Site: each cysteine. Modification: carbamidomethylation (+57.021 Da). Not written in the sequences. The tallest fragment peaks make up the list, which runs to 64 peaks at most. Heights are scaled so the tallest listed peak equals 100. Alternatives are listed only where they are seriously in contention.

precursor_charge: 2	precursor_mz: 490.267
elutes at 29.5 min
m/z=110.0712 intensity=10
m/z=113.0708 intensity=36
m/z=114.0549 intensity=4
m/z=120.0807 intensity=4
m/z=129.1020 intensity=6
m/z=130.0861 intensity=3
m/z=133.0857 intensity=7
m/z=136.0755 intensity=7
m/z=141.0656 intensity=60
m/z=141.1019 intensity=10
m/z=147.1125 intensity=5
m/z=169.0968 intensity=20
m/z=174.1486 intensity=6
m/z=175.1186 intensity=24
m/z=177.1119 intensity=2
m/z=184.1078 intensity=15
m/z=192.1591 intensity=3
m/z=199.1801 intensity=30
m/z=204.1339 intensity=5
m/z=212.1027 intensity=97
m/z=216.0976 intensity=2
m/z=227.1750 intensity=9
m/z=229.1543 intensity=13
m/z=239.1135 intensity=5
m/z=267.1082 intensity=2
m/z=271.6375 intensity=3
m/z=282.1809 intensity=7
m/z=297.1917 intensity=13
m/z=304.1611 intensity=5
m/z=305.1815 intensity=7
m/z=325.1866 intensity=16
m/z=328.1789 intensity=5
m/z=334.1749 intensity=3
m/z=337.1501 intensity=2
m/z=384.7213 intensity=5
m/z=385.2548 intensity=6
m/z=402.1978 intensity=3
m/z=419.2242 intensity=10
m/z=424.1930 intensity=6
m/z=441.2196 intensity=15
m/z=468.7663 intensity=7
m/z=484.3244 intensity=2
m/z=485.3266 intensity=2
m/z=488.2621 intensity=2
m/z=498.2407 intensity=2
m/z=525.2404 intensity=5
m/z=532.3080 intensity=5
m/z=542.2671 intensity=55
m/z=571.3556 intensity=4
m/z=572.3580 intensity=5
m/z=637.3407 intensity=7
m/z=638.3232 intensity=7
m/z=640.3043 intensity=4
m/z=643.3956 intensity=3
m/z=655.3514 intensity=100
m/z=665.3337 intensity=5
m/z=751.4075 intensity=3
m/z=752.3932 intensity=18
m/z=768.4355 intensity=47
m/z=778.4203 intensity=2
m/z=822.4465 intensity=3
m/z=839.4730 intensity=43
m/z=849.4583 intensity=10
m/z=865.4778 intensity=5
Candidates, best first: {"(+43.01)-PAILTHER": "almost certain"}
Chemical formula: C42H70N14O13
Share of listed intensity explained: 74%
Protein: Long-chain fatty acid transport protein 5 (SLC27A5, Q9Y2P5)
Observed mass: 978.519 Da
What each peak is: 110.0712 -> imm H | 113.0708 -> a1 | 141.0656 -> b1 | 175.1186 -> y1 | 184.1078 -> a2 | 199.1801 -> int IL-CO | 212.1027 -> b2 | 227.1750 -> int IL | 239.1135 -> int TH | 267.1082 -> int HE | 271.6375 -> y4++ | 297.1917 -> a3 | 304.1611 -> y2 | 325.1866 -> b3 | 328.1789 -> y5++ | 384.7213 -> y6++ | 424.1930 -> y3-NH3 | 441.2196 -> y3 | 525.2404 -> y4-NH3 | 542.2671 -> y4 | 637.3407 -> y5-H2O | 638.3232 -> y5-NH3 | 655.3514 -> y5 | 751.4075 -> y6-NH3 | 768.4355 -> y6 | 822.4465 -> y7-NH3 | 839.4730 -> y7

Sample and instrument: The sample originates from Homo sapiens. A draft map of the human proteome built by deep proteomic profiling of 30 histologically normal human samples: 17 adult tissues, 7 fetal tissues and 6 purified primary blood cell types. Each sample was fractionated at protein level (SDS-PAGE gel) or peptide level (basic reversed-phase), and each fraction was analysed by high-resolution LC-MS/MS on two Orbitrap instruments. The sample: clinical group: histologically normal; time: adult; material: liver; extract: basic reversed-phase peptide fractionation; method: basic reversed-phase fractionation, LTQ Orbitrap Velos; fraction: 15. The protease used was trypsin. The method of fragmentation was HCD.